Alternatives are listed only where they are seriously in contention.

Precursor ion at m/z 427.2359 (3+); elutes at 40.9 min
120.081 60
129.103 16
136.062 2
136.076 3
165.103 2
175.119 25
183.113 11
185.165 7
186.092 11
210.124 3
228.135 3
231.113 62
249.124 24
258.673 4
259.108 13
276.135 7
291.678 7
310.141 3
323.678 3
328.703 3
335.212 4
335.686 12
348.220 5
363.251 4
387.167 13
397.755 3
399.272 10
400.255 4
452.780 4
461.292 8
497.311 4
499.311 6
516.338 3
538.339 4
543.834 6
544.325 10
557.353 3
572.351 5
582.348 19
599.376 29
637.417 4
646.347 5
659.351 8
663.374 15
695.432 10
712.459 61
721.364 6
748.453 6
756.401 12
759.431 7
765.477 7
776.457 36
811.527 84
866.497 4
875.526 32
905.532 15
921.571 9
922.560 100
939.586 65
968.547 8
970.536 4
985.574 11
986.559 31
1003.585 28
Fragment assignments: 811.527 [y7-CH4SO], 939.586 [y8-CH4SO], 712.459 [y6-CH4SO], 120.081 [Imm-F], 776.457 [y6], 875.526 [y7], 986.559 [y8-NH3], 599.376 [y5-CH4SO], 1003.585 [y8], 175.119 [y1], 249.124 [a2], 663.374 [y5], 259.108 [b2-H2O], 387.167 [b3-H2O], 759.431 [y6-NH3], 499.311 [y4-NH3], 646.347 [y5-NH3], 258.673 [y4++], 323.678 [y5-NH3++], 516.338 [y4]
Proposed peptide: EFQVIM[Oxidation]GRKR 99%
Formula: C55H94N18O15S
Precursor error: -0.6 ppm
Cleavages seen: 6 of 9
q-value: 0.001
Protein's organism: Homo sapiens
Observed mass: 1278.686 Da
Order not shown by the fragments: E1-F2, G7-K9

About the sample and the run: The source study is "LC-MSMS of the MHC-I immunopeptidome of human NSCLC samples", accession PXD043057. The material is from Homo sapiens. Sample details: material: lung tumor tissue; clinical group: non-small cell lung carcinoma; extract: MHC class I immunoprecipitation (W6/32), eluted peptides. No protease was used to prepare these peptides. Acquisition instrument: orbitrap.